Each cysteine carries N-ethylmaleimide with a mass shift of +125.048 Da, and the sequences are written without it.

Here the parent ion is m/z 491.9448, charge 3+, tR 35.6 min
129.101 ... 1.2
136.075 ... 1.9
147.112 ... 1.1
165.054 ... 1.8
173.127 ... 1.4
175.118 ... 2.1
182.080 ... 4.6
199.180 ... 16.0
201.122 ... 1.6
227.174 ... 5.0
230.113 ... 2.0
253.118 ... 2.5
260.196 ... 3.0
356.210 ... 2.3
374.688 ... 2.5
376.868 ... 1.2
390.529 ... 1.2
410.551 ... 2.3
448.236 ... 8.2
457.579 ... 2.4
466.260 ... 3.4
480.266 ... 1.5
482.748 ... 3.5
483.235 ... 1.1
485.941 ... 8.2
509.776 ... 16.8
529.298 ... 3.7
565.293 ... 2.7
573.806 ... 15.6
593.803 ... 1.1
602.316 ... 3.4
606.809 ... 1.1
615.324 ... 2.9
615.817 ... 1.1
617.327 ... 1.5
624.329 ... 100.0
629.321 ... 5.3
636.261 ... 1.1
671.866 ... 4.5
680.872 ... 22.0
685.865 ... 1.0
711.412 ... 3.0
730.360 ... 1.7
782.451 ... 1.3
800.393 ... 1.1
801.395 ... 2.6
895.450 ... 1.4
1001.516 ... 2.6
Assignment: LLTQSATRPVMTR - 0.99
PTMs: none
Molecular formula: C62H112N20O19S
Theoretical neutral mass: 1472.8133 Da
Mass error: -0.5 ppm
Share of listed intensity explained: 73%
Bonds covered: 6 of 12
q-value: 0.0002
Precursor neutral mass: 1472.813 Da
Order taken from the database: A6-T12
Ions assigned:
129.101 ... 1.2 <unknown>
136.075 ... 1.9 <unknown>
147.112 ... 1.1 <unknown>
165.054 ... 1.8 <unknown>
173.127 ... 1.4 <unknown>
175.118 ... 2.1 <y1>
182.080 ... 4.6 <unknown>
199.180 ... 16.0 <a2>
201.122 ... 1.6 <unknown>
227.174 ... 5.0 <b2>
230.113 ... 2.0 <internal-TQ>
253.118 ... 2.5 <unknown>
260.196 ... 3.0 <unknown>
356.210 ... 2.3 <unknown>
374.688 ... 2.5 <unknown>
376.868 ... 1.2 <unknown>
390.529 ... 1.2 <unknown>
410.551 ... 2.3 <unknown>
448.236 ... 8.2 <unknown>
457.579 ... 2.4 <unknown>
466.260 ... 3.4 <y8^2+>
480.266 ... 1.5 <unknown>
482.748 ... 3.5 <unknown>
483.235 ... 1.1 <unknown>
485.941 ... 8.2 <precursor-H2O^3+>
509.776 ... 16.8 <y9^2+>
529.298 ... 3.7 <unknown>
565.293 ... 2.7 <y10-NH3^2+>
573.806 ... 15.6 <y10^2+>
593.803 ... 1.1 <unknown>
602.316 ... 3.4 <unknown>
606.809 ... 1.1 <unknown>
615.324 ... 2.9 <y11-H2O^2+>
615.817 ... 1.1 <y11-NH3^2+>
617.327 ... 1.5 <unknown>
624.329 ... 100.0 <y11^2+>
629.321 ... 5.3 <unknown>
636.261 ... 1.1 <unknown>
671.866 ... 4.5 <y12-H2O^2+>
680.872 ... 22.0 <y12^2+>
685.865 ... 1.0 <unknown>
711.412 ... 3.0 <unknown>
730.360 ... 1.7 <unknown>
782.451 ... 1.3 <unknown>
800.393 ... 1.1 <unknown>
801.395 ... 2.6 <unknown>
895.450 ... 1.4 <unknown>
1001.516 ... 2.6 <y9-NH3>

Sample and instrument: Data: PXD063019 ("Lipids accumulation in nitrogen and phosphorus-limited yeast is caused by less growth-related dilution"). The study covers Yarrowia lipolytica and Rhodotorula toruloides. The sample: strain: IFO0880; material: cells; method: label-free data-dependent acquisition, Orbitrap Fusion Lumos. The peptides result from digestion with trypsin. Peptides were fragmented with HCD.